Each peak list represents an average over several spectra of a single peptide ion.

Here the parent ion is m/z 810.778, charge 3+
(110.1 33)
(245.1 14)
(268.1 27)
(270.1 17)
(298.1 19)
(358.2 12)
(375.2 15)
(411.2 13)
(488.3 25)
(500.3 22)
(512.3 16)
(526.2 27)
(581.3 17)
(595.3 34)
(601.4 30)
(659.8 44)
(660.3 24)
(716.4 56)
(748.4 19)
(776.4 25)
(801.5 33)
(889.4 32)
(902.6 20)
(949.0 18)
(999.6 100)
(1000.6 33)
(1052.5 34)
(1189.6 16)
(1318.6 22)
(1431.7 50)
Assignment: Q(pyro)WLDLHLYHEIPTSLLILSR
P(correct): 99%
PTMs: cyclisation to pyroglutamate on Q1 | Formula: C115H176N28O30 | Theoretical neutral mass: 2429.3107 Da | Intensity explained: 88% | Protein's organism: Rattus norvegicus
Fragment ions:
mz,ion
110.1,immonium H
245.1,y2-NH3+
270.1,a2+
298.1,b2+
358.2,y3-NH3+ or y6++
375.2,y3+
411.2,b3+
488.3,y4+
500.3,y9++
526.2,b4+
595.3,b9++
601.4,y5+
659.8,b10++
716.4,b11++
748.4,a6+
776.4,b6+
801.5,y7+
889.4,b7+
902.6,y8+
999.6,y9+
1000.6,y9+ isotope
1052.5,b8+
1189.6,b9+
1318.6,b10+
1431.7,b11+

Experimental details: Organism: Rattus norvegicus. Precursors were fragmented using CID. Fragment m/z values are accurate only to about 0.5.